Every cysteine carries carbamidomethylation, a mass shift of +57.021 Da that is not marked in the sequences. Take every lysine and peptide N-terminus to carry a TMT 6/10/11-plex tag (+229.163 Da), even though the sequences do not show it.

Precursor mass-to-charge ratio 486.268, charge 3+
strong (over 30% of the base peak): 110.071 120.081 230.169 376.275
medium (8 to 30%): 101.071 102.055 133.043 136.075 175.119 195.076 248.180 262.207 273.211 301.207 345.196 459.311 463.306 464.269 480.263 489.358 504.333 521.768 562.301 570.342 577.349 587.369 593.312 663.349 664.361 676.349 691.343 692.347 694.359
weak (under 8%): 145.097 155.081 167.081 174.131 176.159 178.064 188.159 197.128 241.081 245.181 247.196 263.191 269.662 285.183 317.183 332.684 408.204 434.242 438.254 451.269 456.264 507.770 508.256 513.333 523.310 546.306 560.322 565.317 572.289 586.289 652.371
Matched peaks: y1 +K at 376.275, y2 +Q at 504.333, y3 +C at 664.361, y3(2+) at 332.684, b1 +A at 301.207, b2 +Y at 464.269, b3 +E at 593.312, b4 +T at 694.359, b4-H2O at 676.349, a1 at 273.211, a3 at 565.317, parent-H2O(3+) at 480.263, imm Q at 101.071, imm E at 102.055, imm C(cam) at 133.043, imm Y at 136.075, whole tag at 230.169
Proposed peptides: {"AYETVCQK": "90%"}
Formula: C58[13C]8H107N13[15N]2O19S | Calculated mass: 1455.7797 Da | Bonds covered: 7 of 7 | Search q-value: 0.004 | Protein's organism: Mus musculus | Neutral mass: 1455.782 Da

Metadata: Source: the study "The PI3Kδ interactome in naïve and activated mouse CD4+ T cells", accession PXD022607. Derived from Mus musculus. Conditions of this sample: material: CD4+ T cell blasts; extract: streptavidin affinity purification; mixed: p110δ-AviTag vs control pull-down, unstimulated vs TCR-stimulated. Proteins were digested with trypsin. The instrument was Q Exactive Plus, and the fragmentation method was HCD.